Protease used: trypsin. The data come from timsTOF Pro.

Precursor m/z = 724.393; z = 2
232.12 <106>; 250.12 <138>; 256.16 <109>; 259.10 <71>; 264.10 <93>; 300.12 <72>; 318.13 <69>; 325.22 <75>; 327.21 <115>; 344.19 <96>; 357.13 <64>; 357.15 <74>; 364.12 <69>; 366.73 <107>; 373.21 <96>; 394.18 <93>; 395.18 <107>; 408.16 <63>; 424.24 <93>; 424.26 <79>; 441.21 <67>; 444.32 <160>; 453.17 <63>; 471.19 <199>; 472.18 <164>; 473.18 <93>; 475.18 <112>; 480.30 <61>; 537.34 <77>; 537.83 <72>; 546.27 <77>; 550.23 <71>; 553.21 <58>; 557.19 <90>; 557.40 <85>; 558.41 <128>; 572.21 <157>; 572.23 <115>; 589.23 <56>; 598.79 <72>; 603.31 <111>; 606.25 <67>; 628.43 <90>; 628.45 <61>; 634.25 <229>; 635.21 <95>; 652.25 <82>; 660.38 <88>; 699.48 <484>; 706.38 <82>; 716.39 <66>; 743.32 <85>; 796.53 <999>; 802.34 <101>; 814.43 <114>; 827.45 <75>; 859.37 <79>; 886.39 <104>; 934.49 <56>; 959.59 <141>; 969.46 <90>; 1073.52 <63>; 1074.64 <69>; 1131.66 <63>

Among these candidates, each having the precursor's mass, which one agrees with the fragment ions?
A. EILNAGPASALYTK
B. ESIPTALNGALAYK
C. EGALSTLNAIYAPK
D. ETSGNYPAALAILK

The answer is D, ETSGNYPAALAILK. Match counts for b and y ions: 0 for A, 0 for B, 0 for C and 9 for D.

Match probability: 99%
Peak assignments: 256.16: internal AAL, 259.10: internal SGN, 300.12: b3-H2O+, 318.13: b3+, 357.13: b4-H2O+, 444.32: y4+, 471.19: b5-H2O+, 480.30: y9++, 537.34: internal PAALAI, 557.40: y5+, 628.45: y6+, 634.25: b6-H2O+, 652.25: b6+, 699.48: y7+, 796.53: y8+, 802.34: b8-H2O+, 959.59: y9+